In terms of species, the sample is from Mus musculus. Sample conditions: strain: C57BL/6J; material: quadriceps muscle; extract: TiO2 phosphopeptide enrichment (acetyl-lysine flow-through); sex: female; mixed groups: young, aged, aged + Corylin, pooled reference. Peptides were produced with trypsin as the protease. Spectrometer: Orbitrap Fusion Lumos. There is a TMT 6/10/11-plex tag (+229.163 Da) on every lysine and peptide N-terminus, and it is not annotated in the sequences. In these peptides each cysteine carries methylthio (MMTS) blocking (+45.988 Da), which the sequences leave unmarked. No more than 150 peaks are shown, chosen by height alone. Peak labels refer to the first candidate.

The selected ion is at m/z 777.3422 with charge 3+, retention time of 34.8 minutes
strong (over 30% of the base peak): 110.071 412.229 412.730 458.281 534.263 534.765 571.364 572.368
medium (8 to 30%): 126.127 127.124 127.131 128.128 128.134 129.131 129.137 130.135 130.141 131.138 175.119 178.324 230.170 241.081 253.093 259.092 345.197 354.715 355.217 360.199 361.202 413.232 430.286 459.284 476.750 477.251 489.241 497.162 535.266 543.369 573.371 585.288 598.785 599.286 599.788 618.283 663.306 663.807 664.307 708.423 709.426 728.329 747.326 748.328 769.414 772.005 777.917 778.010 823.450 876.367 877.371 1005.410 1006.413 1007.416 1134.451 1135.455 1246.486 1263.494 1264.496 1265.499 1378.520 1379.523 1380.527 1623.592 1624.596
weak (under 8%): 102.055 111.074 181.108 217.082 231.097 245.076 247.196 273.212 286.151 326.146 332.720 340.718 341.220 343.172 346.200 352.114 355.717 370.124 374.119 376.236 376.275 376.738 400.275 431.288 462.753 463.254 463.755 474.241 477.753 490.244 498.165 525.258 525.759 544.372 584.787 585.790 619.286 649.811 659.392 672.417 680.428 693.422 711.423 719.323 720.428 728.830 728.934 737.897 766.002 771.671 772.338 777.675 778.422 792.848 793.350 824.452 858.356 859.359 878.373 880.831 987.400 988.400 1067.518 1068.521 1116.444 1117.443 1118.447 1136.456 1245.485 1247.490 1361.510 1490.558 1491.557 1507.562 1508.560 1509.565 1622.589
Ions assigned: 175.119 -> y(1) | 360.199 -> y(3) | 489.241 -> y(4) | 618.283 -> y(5) | 747.326 -> y(6) | 876.367 -> y(7) | 1005.410 -> y(8) | 1134.451 -> y(9) | 1263.494 -> y(10) | 1378.520 -> y(11) | 1507.562 -> y(12) | 1622.589 -> y(13) | 345.197 -> b(1) | 458.281 -> b(2) | 571.364 -> b(3) | 708.423 -> b(4) | 354.715 -> b(4)^2+ | 823.450 -> b(5) | 412.229 -> b(5)^2+ | 476.750 -> b(6)^2+ | 1067.518 -> b(7) | 534.263 -> b(7)^2+ | 598.785 -> b(8)^2+ | 663.306 -> b(9)^2+ | 286.151 -> y(2)-NH3 | 343.172 -> y(3)-NH3 | 858.356 -> y(7)-H2O | 987.400 -> y(8)-H2O | 1116.444 -> y(9)-H2O | 1245.485 -> y(10)-H2O | 525.258 -> b(7)-H2O^2+ | 430.286 -> a(2) | 543.369 -> a(3) | 680.428 -> a(4) | 771.671 -> precursor-NH3^3+ | 217.082 -> internal DQ(+0.98)-CO | 231.097 -> internal EE-CO | 241.081 -> internal EE-H2O | 245.076 -> internal DQ(+0.98) | 253.093 -> internal HD | 259.092 -> internal EE | 374.119 -> internal Q(+0.98)DE | 497.162 -> internal HDQ(+0.98)D | 102.055 -> Imm-E | 110.071 -> Imm-H | 230.170 -> cleaved tag | 126.127 -> tag reporter | 127.124 -> tag reporter | 127.131 -> tag reporter | 128.128 -> tag reporter | 128.134 -> tag reporter | 129.131 -> tag reporter | 129.137 -> tag reporter | 130.135 -> tag reporter | 130.141 -> tag reporter | 131.138 -> tag reporter | 111.074 -> Imm-H 13C | 346.200 -> b(1) 13C | 355.217 -> b(4)^2+ 13C | 355.717 -> b(4)^2+ 13C2 | 361.202 -> y(3) 13C | 412.730 -> b(5)^2+ 13C | 413.232 -> b(5)^2+ 13C2 | 431.288 -> a(2) 13C | 459.284 -> b(2) 13C | 477.251 -> b(6)^2+ 13C | 477.753 -> b(6)^2+ 13C2 | 490.244 -> y(4) 13C | 498.165 -> internal HDQ(+0.98)D 13C | 525.759 -> b(7)-H2O^2+ 13C | 534.765 -> b(7)^2+ 13C | 535.266 -> b(7)^2+ 13C2 | 544.372 -> a(3) 13C | 572.368 -> b(3) 13C | 573.371 -> b(3) 13C2 | 599.286 -> b(8)^2+ 13C | 599.788 -> b(8)^2+ 13C2 | 619.286 -> y(5) 13C | 663.807 -> b(9)^2+ 13C | 664.307 -> b(9)^2+ 13C2 | 709.426 -> b(4) 13C | 748.328 -> y(6) 13C | 772.005 -> precursor-NH3^3+ 13C | 772.338 -> precursor-NH3^3+ 13C2 | 824.452 -> b(5) 13C | 877.371 -> y(7) 13C | 878.373 -> y(7) 13C2 | 988.400 -> y(8)-H2O 13C | 1006.413 -> y(8) 13C | 1007.416 -> y(8) 13C2 | 1068.521 -> b(7) 13C | 1135.455 -> y(9) 13C | 1136.456 -> y(9) 13C2 | 1264.496 -> y(10) 13C | 1265.499 -> y(10) 13C2 | 1508.560 -> y(12) 13C | 1509.565 -> y(12) 13C2
Call: DLIHDQ(+0.98)DEEEEEEEGQR
Posterior probability: 99%
Modified residues: deamidation on Q6 | Theoretical neutral mass: 2329.0033 Da | Cleavages seen: 15 of 16 | From protein: NSFL1 cofactor p47 (Nsfl1c, Q9CZ44) | Taxon: Mus musculus | Precursor neutral mass: 2329.005 Da | Order taken from the database: G15-Q16